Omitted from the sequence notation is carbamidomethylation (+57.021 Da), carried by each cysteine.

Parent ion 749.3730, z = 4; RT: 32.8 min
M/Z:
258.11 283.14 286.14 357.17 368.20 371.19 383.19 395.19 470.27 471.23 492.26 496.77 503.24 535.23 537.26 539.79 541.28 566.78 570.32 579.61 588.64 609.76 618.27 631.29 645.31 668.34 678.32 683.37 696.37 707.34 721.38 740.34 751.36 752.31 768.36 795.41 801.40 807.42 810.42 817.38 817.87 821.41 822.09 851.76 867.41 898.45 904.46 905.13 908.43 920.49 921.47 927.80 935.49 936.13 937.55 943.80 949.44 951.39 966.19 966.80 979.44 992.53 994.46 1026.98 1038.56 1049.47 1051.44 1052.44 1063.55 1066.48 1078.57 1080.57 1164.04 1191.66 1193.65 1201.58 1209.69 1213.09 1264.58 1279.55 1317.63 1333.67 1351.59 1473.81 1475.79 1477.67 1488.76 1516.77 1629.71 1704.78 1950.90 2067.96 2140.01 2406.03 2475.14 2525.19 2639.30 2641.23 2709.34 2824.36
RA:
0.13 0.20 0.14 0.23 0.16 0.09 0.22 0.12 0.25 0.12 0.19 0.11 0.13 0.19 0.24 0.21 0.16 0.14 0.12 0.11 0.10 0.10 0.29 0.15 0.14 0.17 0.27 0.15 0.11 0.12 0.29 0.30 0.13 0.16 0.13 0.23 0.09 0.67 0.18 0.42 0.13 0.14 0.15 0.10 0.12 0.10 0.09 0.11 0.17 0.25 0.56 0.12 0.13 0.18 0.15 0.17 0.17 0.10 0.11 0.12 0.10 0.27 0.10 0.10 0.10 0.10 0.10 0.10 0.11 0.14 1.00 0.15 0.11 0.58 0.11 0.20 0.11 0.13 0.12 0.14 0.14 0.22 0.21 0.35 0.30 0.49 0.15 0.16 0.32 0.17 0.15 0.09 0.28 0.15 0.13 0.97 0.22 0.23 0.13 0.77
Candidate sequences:
1) VADALTNAVAHVD[-18.0106]DM[+15.9949]PNALSALSDLHAHK (15%)
2) VADALTNAVAHVDD[-18.0106]M[+15.9949]PNALSALSDLHAHK (15%)
Neutral mass: 2993.463 Da
Fragment annotation (best match):
492.26	y4
807.42	y7
920.49	y8
1078.57	y10
539.79	y10++
1191.66	y11
1473.81	y14
2140.01	y20
2525.19	y24
2709.34	y26
2824.36	y27
286.14	b3
357.17	b4
470.27	b5
1063.55	b11
904.46	b27+++
908.43	y17-NH3++
283.14	int PNA
371.19	int ADAL

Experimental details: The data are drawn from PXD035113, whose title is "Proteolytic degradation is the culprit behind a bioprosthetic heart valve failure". The specimen is from Homo sapiens. Protease: trypsin. Instrument used: maXis.